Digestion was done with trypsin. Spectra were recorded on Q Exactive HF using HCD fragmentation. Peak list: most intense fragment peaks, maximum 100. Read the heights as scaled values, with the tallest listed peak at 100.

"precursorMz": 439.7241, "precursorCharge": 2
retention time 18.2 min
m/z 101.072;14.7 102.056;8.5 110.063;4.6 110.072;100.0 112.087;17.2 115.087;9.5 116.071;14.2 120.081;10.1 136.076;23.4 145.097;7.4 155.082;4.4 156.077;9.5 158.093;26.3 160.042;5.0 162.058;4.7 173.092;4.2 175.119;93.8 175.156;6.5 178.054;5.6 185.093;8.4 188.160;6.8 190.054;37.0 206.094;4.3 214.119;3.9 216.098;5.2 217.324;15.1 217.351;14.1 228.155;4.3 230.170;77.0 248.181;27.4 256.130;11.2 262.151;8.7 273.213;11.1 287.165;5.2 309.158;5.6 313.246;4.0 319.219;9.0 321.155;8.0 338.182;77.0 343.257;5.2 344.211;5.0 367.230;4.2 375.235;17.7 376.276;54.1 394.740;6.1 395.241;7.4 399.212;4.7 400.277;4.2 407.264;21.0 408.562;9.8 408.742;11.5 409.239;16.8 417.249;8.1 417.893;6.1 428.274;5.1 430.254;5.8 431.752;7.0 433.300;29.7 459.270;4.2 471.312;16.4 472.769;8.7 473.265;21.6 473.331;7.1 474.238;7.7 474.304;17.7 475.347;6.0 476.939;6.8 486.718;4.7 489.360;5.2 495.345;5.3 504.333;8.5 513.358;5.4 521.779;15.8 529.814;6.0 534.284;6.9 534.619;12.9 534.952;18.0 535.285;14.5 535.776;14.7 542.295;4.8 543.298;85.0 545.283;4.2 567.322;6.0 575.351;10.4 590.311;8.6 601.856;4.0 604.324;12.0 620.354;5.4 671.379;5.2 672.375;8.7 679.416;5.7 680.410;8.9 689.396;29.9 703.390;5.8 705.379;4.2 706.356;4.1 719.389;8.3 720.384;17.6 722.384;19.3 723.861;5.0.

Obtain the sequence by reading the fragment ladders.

Charge 2+ and m/z 439.7241 put the neutral mass of the precursor at 877.434 Da.

Here is the y series, read from the C-terminus and starting from water plus a proton (19.018):
y1 175.119: +156.101 = R
y2 262.151: +87.032 = S
y3 375.235: +113.084 = L/I
y4 474.304: +99.069 = V
y5 575.351: +101.047 = T
y6 689.396: +114.045 = N
Beyond the last y ion, up to the whole peptide (MH+): 189.04 = M(+15.99) with the terminal +42.01

Match: (ac)-M(ox)NTVLSR, calculated mass 877.433 Da. The masses do not tell L from I, so that choice is not read from the ladders.

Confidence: 0.99
Interpreted peaks:
112.087	immonium R-NH3
158.093	y1-NH3
162.058	a1
175.119	y1
190.054	b1
262.151	y2
375.235	y3
474.304	y4
575.351	y5
671.379	y6-H2O
672.375	y6-NH3
689.396	y6